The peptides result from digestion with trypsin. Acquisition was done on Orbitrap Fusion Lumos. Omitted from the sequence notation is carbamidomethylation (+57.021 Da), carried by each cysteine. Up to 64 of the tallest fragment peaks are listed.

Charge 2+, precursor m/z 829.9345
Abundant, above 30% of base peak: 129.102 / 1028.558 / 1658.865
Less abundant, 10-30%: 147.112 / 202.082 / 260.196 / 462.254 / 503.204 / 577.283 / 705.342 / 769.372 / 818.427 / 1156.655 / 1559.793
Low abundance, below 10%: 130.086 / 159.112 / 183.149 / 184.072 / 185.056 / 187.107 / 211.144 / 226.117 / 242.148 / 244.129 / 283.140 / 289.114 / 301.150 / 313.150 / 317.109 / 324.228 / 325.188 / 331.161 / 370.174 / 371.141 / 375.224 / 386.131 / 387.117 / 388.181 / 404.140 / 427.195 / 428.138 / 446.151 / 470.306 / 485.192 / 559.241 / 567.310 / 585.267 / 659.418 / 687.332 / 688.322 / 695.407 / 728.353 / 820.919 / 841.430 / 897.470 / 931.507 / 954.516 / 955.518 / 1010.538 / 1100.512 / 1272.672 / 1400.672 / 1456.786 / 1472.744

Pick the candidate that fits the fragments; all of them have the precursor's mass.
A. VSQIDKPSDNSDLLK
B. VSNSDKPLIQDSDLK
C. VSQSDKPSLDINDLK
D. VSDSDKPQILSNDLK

VSNSDKPLIQDSDLK, choice B. Tally of matched b and y ions: 5 for A, 19 for B, 6 for C and 6 for D.

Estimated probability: 99%
Peak labels:
y1-18	129.10
y1-17	130.09
y1	147.11
a2	159.11
PL-28 internal	183.15
SN-18 internal	184.07
b2	187.11
SN internal	202.08
PL internal	211.14
IQ internal	242.15
DK internal	244.13
y2	260.20
b3-18	283.14
SNS internal	289.11
b3	301.15
SDK-18 internal	313.15
NSD internal	317.11
PLI internal	324.23
SDK internal	331.16
b4-18	370.17
y3	375.22
b4	388.18
SNSD internal	404.14
QDSD internal	446.15
y4	462.25
b5-18	485.19
b5	503.20
PLIQD internal	567.31
y5	577.28
y6-18	687.33
y6-17	688.32
y6	705.34
b7	728.35
y7	818.43
precursor-18(2+)	820.92
b8	841.43
y8	931.51
b9	954.52
y9-18	1010.54
y9	1028.56
y10	1156.66
y13	1472.74
y14	1559.79
precursor	1658.87